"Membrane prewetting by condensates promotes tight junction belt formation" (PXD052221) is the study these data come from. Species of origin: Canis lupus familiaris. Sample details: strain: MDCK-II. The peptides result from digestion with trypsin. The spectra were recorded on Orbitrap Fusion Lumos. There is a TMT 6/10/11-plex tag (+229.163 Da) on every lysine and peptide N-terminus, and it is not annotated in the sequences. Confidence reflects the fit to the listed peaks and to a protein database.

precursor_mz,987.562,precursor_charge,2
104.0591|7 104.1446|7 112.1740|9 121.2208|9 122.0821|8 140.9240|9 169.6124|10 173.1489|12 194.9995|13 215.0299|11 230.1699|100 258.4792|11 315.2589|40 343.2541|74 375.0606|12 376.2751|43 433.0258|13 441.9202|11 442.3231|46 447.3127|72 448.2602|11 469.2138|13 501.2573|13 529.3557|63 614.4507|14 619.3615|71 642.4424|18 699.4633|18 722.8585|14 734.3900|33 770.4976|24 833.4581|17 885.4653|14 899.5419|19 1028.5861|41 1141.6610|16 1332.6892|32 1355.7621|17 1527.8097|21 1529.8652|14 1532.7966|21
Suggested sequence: LVSIGAEEIVDGN[Deamidated]AK
ID confidence: 0.99
Alternatives: none
Elemental formula: C81[13C]8H150N18[15N]2O29
Monoisotopic mass: 1973.1087 Da
Backbone bonds with an ion: 13 of 14
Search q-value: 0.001
Taxon: Canis lupus
Precursor neutral mass: 1973.109 Da
Order taken from the database: G12-N13
Fragment ions: {"y1": 376.2751, "y2": 447.3127, "y4": 619.3615, "y5": 734.3900, "y6": 833.4581, "y11": 1332.6892, "y13": 1532.7966, "b1": 343.2541, "b2": 442.3231, "b3": 529.3557, "b4": 642.4424, "b5": 699.4633, "b6": 770.4976, "b7": 899.5419, "b8": 1028.5861, "b9": 1141.6610, "b11": 1355.7621, "b13": 1527.8097, "a1": 315.2589, "cleaved tag": 230.1699}